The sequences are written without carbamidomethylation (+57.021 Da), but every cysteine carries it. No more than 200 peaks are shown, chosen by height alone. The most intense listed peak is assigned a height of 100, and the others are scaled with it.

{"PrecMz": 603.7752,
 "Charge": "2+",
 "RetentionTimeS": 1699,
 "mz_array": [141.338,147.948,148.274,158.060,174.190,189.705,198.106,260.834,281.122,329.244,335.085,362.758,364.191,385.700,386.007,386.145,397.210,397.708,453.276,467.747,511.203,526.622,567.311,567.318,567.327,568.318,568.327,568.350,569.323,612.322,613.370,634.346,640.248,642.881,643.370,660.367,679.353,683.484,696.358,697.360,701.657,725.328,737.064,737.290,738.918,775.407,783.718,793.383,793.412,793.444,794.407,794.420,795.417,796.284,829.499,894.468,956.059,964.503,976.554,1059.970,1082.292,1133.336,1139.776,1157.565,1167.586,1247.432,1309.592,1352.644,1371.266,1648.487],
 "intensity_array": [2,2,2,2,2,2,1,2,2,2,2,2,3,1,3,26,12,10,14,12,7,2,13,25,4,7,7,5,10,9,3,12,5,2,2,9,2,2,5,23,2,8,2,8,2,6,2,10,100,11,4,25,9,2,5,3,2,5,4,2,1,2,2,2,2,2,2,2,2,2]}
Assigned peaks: 567.311: y5, 696.358: y6, 793.412: y7, 397.210: y7++, 511.203: b4, 640.248: b5, 737.290: b6, 775.407: y7-H2O, 386.145: a3, 397.708: y7++ isotope, 568.318: y5 isotope, 794.420: y7 isotope, 795.417: y7 2nd isotope
Call: Y(ph)GIPEPPEPK 90%
Modifications: phosphorylation on Y1; Chemical formula: C53H80N11O19P; Intensity explained: 48%; Backbone bonds with an ion: 4 of 9; Neutral mass: 1205.536 Da; Residues whose order the peaks leave open: Y1-I3, P7-K10

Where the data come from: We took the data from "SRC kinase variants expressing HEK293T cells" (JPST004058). Material from Homo sapiens was analysed. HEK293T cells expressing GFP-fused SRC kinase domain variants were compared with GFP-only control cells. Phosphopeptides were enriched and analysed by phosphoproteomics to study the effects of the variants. Sample details: strain: HEK293T; material: cell lysate; extract: TiO2 phosphopeptide enrichment. The protease used was trypsin.